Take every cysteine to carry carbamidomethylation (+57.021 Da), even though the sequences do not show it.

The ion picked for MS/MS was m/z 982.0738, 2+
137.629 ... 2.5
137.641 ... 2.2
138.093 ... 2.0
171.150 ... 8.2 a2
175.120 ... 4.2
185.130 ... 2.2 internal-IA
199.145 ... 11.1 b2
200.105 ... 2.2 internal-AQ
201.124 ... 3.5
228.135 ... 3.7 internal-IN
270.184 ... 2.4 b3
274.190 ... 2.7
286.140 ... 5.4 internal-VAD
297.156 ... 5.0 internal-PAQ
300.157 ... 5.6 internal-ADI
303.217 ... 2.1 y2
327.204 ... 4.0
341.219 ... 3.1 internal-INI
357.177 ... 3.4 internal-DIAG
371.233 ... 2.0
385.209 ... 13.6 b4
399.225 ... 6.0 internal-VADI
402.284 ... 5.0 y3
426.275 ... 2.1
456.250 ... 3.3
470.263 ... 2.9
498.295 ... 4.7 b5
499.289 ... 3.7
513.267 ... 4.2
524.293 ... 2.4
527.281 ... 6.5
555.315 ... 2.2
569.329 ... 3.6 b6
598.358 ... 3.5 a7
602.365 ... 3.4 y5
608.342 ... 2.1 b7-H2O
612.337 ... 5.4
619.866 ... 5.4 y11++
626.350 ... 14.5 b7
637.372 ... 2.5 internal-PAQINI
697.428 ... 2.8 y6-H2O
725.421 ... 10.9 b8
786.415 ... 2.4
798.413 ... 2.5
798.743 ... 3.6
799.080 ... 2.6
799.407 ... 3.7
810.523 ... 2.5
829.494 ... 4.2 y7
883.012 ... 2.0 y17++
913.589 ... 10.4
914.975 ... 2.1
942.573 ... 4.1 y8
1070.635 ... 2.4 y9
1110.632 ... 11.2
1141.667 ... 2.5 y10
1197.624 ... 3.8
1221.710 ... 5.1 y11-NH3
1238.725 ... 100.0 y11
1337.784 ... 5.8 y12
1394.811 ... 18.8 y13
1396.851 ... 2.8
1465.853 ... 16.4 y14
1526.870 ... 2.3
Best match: VVADIAGVPAQINIAEVRK (prob. 0.99)
Calculated monoisotopic mass: 1962.1262 Da
Precursor mass error: +3.5 ppm
Cleavages seen: 14 of 18
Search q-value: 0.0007
Residues the ladder does not order: N13-I14, A15-E16, R18-K19

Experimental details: The sample: method: data-dependent acquisition. Cleaved with trypsin. Fragmentation was done with HCD.